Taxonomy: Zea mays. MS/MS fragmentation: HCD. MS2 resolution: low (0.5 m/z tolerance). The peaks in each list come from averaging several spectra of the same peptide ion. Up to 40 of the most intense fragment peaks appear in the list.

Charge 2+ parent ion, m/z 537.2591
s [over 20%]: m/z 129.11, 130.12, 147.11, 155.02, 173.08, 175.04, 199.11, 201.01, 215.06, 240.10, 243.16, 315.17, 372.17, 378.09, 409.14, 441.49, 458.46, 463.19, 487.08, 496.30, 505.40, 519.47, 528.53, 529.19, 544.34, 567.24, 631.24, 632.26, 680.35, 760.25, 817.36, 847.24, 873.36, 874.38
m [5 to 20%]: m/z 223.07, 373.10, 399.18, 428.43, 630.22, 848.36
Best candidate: AELESGDGPAK (confidence 0.99)
Modified residues: none
Molecular formula: C44H72N12O19
Calculated mass: 1072.5037 Da
Backbone bonds with an ion: 8 of 10
Stretches of unproven order: A1-E2, P9-A10
Annotated peaks: [(147.11, "y1"), (315.17, "y3"), (372.17, "y4"), (487.08, "y5"), (544.34, "y6"), (631.24, "y7"), (760.25, "y8"), (873.36, "y9"), (201.01, "b2"), (129.11, "y1-H2O"), (173.08, "a2"), (528.53, "prec-H2O(2+)"), (373.10, "y4 M+1"), (632.26, "y7 M+1"), (874.38, "y9 M+1")]